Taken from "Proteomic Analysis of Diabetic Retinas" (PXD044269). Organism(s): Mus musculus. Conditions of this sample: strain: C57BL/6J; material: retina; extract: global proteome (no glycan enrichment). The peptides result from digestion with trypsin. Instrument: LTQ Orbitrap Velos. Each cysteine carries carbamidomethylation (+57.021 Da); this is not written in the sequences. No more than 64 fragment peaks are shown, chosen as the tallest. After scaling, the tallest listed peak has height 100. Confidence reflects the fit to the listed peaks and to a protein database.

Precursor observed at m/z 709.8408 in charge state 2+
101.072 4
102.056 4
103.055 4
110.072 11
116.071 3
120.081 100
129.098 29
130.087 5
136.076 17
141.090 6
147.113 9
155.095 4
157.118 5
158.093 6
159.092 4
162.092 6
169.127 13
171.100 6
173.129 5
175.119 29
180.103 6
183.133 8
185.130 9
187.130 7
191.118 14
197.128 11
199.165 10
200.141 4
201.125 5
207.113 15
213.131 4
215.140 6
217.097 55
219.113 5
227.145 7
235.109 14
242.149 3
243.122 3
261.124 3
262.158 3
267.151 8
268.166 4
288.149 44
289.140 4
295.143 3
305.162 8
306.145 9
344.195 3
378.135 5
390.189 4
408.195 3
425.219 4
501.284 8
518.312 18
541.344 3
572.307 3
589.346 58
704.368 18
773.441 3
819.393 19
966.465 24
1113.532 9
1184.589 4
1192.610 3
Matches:
* FSAFFDDAPVFR	99%
Precursor mass error: +0.3 ppm
Matched intensity: 60%
Precursor neutral mass: 1417.667 Da
Stretches of unproven order: F1-S2, P9-F11
Assignments: immonium F 120.081; y1-NH3 158.093; y1 175.119; AF-CO internal 191.118; PV internal 197.128; a2 207.113; b2-H2O 217.097; AF internal 219.113; b2 235.109; FF-CO internal 267.151; APV internal 268.166; FF internal 295.143; y2-NH3 305.162; b3 306.145; PVF internal 344.195; y4-NH3 501.284; y4 518.312; y5 589.346; y6 704.368; y7 819.393; y8 966.465; y9 1113.532; y10 1184.589